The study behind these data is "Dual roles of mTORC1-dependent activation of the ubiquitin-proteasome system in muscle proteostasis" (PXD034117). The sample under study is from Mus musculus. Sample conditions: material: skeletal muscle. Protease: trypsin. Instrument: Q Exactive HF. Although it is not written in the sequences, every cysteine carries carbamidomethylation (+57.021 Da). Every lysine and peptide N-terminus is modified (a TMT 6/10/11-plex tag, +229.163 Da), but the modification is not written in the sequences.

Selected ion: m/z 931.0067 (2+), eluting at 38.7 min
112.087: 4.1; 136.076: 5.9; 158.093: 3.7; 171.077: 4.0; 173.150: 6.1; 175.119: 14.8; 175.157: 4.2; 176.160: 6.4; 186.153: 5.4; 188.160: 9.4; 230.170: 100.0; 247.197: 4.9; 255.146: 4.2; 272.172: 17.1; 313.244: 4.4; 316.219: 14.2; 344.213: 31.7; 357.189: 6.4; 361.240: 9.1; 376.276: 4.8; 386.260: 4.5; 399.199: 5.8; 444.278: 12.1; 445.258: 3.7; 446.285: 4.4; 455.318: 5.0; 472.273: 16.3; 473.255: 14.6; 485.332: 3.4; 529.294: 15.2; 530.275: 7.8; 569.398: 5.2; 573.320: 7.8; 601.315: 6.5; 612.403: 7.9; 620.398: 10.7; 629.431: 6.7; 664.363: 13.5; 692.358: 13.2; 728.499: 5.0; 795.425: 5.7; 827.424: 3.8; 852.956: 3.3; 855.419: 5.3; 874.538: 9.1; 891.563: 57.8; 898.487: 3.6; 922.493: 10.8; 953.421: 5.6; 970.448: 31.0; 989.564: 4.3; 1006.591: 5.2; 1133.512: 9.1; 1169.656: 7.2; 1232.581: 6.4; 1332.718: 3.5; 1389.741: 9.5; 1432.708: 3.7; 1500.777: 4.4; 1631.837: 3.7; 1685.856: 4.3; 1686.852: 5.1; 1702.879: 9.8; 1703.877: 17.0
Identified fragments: 175.119 = y1, 272.172 = y2, 629.431 = y3, 728.499 = y4, 891.563 = y5, 446.285 = y5^2, 1006.591 = y6, 1169.656 = y7, 1332.718 = y8, 1389.741 = y9, 344.213 = b1, 472.273 = b2, 529.294 = b3, 692.358 = b4, 855.419 = b5, 970.448 = b6, 1133.512 = b7, 1232.581 = b8, 795.425 = b9^2, 158.093 = y1-NH3, 255.146 = y2-NH3, 612.403 = y3-NH3, 874.538 = y5-NH3, 989.564 = y6-NH3, 1500.777 = y10-NH3, 953.421 = b6-NH3, 316.219 = a1, 444.278 = a2, 664.363 = a4, 827.424 = a5, 922.493 = precursor-NH3^2, 455.318 = int KP, 620.398 = int YVK, 112.087 = Imm-R-NH3, 136.076 = Imm-Y, 230.170 = intact tag
ID: NQGYYDYVKPR, probability 0.99
PTMs: only the fixed ones
Chemical formula: C80[13C]8H131N19[15N]2O23
Precursor mass error: +2.8 ppm
Matched intensity: 73%
Bond coverage: 10 of 10
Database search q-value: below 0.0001
Taxon: Mus musculus
Neutral mass: 1859.999 Da
Order taken from the database: none